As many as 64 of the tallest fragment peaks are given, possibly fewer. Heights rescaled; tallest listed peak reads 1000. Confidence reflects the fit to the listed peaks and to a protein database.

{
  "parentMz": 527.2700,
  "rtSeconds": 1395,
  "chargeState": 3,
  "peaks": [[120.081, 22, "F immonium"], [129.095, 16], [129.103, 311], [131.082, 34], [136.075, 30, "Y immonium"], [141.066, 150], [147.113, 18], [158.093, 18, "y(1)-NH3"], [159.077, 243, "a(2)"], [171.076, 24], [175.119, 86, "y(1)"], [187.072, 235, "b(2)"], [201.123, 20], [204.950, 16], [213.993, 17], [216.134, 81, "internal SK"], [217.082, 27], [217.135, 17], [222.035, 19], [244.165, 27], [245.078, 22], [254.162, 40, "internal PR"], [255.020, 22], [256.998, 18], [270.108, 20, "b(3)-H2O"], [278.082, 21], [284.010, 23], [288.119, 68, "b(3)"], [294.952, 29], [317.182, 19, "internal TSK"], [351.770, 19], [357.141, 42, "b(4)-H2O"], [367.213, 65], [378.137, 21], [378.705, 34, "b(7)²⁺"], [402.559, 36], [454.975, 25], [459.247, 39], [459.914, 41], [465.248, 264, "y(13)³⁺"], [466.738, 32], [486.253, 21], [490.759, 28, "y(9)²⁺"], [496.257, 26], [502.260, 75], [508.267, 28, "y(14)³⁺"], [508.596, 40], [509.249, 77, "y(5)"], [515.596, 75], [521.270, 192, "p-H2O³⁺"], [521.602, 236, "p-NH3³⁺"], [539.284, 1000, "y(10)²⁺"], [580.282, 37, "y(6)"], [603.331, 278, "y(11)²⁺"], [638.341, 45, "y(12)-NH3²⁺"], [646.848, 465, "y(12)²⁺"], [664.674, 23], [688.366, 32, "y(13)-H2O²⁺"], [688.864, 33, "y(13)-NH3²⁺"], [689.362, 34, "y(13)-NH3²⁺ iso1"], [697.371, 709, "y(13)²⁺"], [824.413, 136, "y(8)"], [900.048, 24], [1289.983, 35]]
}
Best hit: GETSKPRPFAGGGYR
Posterior probability: 99%
Elemental formula: C69H106N22O21
Bond coverage: 10 of 14
Organism: Homo sapiens
Order taken from the database: P8-F9, G11-Y14

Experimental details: In terms of species, the sample is from Homo sapiens. Fragment ions were generated by HCD.